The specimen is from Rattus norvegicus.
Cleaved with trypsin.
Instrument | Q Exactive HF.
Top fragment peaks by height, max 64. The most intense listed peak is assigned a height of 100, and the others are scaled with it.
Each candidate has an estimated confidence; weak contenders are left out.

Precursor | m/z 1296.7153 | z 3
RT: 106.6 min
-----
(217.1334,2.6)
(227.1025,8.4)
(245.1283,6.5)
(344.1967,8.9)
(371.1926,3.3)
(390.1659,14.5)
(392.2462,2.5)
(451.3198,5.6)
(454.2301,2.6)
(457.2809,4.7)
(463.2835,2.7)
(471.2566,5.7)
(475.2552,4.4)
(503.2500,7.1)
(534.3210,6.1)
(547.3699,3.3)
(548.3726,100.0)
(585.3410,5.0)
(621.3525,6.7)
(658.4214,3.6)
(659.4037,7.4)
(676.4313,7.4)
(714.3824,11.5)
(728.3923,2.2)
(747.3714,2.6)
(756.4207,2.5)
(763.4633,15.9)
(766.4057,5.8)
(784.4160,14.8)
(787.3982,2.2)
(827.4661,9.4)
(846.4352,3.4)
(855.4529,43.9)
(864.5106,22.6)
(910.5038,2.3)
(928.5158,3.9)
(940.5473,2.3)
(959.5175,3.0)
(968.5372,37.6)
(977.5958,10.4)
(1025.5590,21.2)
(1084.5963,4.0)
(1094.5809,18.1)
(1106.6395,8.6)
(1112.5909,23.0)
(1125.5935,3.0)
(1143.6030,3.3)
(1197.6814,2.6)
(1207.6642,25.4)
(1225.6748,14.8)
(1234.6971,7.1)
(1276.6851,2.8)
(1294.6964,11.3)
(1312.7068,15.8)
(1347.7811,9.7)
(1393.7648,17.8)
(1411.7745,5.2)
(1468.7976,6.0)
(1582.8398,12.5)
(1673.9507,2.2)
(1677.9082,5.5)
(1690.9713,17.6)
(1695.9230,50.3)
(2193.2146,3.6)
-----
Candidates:
  [+304.2071]-SAASYALGSISVGNLPEYLPFVLQEITSQPK[+304.2071] 0.99
PTMs: a TMTpro tag on the N-terminus and a TMTpro tag on K31 | Explained intensity: 93% | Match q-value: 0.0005 | Observed mass: 3887.124 Da
Marked peaks: 548.3726 y2, 1695.9230 b15, 855.4529 b6, 968.5372 b7, 1207.6642 b10-H2O, 1112.5909 b9, 864.5106 y5, 1025.5590 b8, 1094.5809 b9-H2O, 1393.7648 b12-H2O, 1690.9713 y12, 763.4633 y4, 1312.7068 b11, 1225.6748 b10, 784.4160 b5, 390.1659 int(PEY), 1582.8398 b14, 714.3824 int(PFVLQE), 1294.6964 b11-H2O, 977.5958 y6, 1347.7811 y9, 344.1967 int(PFV), 1106.6395 y7, 227.1025 int(PE), 659.4037 y3-NH3, 676.4313 y3, 1234.6971 y8, 503.2500 int(LPEY), 621.3525 b4, 245.1283 int(PF), 534.3210 b3, 1468.7976 b13, 766.4057 b5-H2O, 451.3198 y1, 1677.9082 y28++, 1411.7745 b12, 585.3410 int(PFVLQ), 457.2809 int(LPFV), 1084.5963 a9, 2193.2146 y16, 658.4214 y3-H2O, 371.1926 int(LQE), 463.2835 b2, 1197.6814 a10, 217.1334 int(PF-CO), 454.2301 int(NLPE), 747.3714 int(PEYLPF), 392.2462 b1, 756.4207 a5, 940.5473 a7, 1673.9507 y12-NH3